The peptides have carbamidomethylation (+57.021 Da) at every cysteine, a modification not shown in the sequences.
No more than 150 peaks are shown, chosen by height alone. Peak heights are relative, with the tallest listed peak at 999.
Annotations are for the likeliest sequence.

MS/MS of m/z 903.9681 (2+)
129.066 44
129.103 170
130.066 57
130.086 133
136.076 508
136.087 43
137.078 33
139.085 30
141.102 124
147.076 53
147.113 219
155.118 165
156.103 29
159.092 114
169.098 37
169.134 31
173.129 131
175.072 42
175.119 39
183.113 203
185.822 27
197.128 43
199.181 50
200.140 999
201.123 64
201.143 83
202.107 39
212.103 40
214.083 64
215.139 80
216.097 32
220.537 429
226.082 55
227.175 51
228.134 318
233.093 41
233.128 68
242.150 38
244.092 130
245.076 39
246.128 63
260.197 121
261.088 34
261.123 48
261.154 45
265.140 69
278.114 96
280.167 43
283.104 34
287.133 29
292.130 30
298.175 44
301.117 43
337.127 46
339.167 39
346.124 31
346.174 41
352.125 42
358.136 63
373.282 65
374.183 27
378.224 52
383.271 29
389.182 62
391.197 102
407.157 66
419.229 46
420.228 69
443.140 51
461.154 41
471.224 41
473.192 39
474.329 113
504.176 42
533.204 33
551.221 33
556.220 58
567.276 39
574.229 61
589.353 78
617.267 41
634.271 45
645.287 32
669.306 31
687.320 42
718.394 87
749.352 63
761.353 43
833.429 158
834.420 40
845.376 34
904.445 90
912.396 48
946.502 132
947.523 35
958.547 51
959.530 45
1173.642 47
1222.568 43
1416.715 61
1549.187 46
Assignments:
147.113 → y1 +K
260.197 → y2 +L
373.282 → y3 +L
474.329 → y4 +T
589.353 → y5 +D
718.394 → y6 +E
833.429 → y7 +D
946.502 → y8 +L
1173.642 → y10 +NL
1416.715 → y12 +NE
228.134 → b2 +NI
391.197 → b3 +Y
634.271 → b5 +NE
129.103 → y1-18
130.086 → y1-17
617.267 → b5-17
200.140 → a2
197.128 → int(TL-18)
199.181 → int(LL-28)
215.139 → int(TL)
216.097 → int(NE-28)
226.082 → int(NE-18)
227.175 → int(LL)
244.092 → int(NE)
245.076 → int(DE)
278.114 → int(YN)
346.124 → int(EDT)
358.136 → int(NEN)
407.157 → int(YNE)
461.154 → int(DEDT)
136.076 → Imm-Y
137.078 → Imm-Y iso1
201.143 → a2 iso1
Putative IDs: {"NIYNENLLDEDTLLK": 0.90}
Modified residues: none; Elemental formula: C79H127N19O29; Explained intensity: 52%; From protein: Zinc finger protein, putative (PF3D7_1008100, Q8IJW2); Organism: Plasmodium falciparum; Order taken from the database: N1-I2, N4-E5, N6-L7

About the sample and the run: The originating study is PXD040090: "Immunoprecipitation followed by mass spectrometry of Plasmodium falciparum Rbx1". Organism: Plasmodium falciparum 3D7. Interaction partners of the Plasmodium falciparum RING-box protein Rbx1 were identified by Myc-Trap immunoprecipitation from parasites episomally expressing myc-tagged PfRbx1. Wild type D10 parasites processed the same way served as the control, with three experiments each. Recorded for this sample: genotype: episomal PfRbx1-myc expression; treatment: Myc-Trap immunoprecipitation; extract: anti-Myc immunoprecipitate eluate. The proteins had been digested by trypsin. Fragment spectra were generated by HCD and measured on Q Exactive HF.